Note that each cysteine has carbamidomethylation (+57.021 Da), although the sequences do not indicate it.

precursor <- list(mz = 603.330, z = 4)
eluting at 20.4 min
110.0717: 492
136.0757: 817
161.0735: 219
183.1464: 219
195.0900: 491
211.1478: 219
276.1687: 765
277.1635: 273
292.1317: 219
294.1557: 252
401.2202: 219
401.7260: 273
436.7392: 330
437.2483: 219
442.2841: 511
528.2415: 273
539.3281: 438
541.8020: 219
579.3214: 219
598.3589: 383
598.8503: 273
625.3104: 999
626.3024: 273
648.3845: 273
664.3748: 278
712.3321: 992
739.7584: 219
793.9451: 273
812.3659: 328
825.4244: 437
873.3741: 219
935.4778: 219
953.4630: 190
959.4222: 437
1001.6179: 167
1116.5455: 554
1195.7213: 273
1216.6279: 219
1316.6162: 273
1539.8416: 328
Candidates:
1. GHVILGSHAPILVYQISPHDTR, probability 99%
Formula: C109H172N32O30
Share of listed intensity explained: 53%
Bond coverage: 13 of 21
Measured neutral mass: 2409.291 Da
Order not shown by the fragments: G1-H2, I4-S7, P10-I11, P18-D20, T21-R22
Peak identities:
immonium H	110.07
immonium Y	136.08
b2	195.09
y2	276.17
b3	294.16
b8^2+	401.22
b9^2+	436.74
b11^2+	541.80
b12^2+	598.36
y5	625.31
b7	664.37
y6	712.33
y7	825.42
y8-H2O	935.48
y8	953.46
y9	1116.55

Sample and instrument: Schwanniomyces etchellsii was grown in freshwater-based (YPD) or seawater-based (SW-YPD) medium and sampled at different growth stages. Proteomes were compared to find molecular features behind its halotolerance. The sample: organism: Schwanniomyces etchellsii; strain: CECT 11406; material: yeast cells. Proteins were digested with trypsin. Analysis was carried out on TripleTOF 6600+.